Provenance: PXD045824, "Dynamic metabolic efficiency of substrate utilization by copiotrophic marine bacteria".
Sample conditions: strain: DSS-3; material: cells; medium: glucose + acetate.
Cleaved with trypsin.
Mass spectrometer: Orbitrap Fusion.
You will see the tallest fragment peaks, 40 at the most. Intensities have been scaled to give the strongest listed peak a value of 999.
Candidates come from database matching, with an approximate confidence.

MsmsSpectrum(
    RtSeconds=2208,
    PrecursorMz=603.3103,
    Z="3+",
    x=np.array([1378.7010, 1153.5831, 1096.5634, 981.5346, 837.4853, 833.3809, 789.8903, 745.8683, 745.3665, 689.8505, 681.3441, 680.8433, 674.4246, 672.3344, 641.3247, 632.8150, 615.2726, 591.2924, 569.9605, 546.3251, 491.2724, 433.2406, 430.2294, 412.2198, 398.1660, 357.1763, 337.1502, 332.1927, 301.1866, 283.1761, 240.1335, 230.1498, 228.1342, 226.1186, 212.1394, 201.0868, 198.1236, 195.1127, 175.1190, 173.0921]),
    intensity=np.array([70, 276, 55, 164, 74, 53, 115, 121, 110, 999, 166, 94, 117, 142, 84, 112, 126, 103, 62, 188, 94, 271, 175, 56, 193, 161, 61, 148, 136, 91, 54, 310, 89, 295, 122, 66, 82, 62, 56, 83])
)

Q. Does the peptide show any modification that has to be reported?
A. Negative.

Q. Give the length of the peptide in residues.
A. 17 amino acid residues.

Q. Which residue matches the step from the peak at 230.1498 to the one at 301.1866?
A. It works out to 71.0368, which fits alanine (A) (residue mass 71.0371).

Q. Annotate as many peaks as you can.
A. 173.09 int AE-28, 198.12 int PQ-28, 201.09 int AE, 212.14 b2-18, 226.12 int PQ, 230.15 b2, 283.18 b3-18, 301.19 b3, 332.19 y3, 398.17 int PQGD, 412.22 b4-18, 430.23 b4, 433.24 y4, 491.27 y9^2+, 546.33 y5, 632.82 y12-17^2+, 641.32 y12^2+, 674.42 y6, 680.84 y13-18^2+, 681.34 y13-17^2+, 689.85 y13^2+, 745.37 y14-18^2+, 745.87 y14-18^2+ isotope, 789.89 y15^2+, 837.49 y7, 981.53 y9, 1096.56 y10, 1153.58 y11, 1378.70 y13

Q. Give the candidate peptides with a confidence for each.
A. TKAEPQGDGSYKITGQK
ID confidence: 0.99

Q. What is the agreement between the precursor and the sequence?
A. The deviation from the calculated m/z of 603.3110 is -1.2 ppm.

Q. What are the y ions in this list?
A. y3, y4, y5, y6, y7, y9, y10, y11, y12, y13 and y15.

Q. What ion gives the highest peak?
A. The peak at m/z 689.8505 is y13^2+: the last 13 residues (PQGDGSYKITGQK), charge 2+.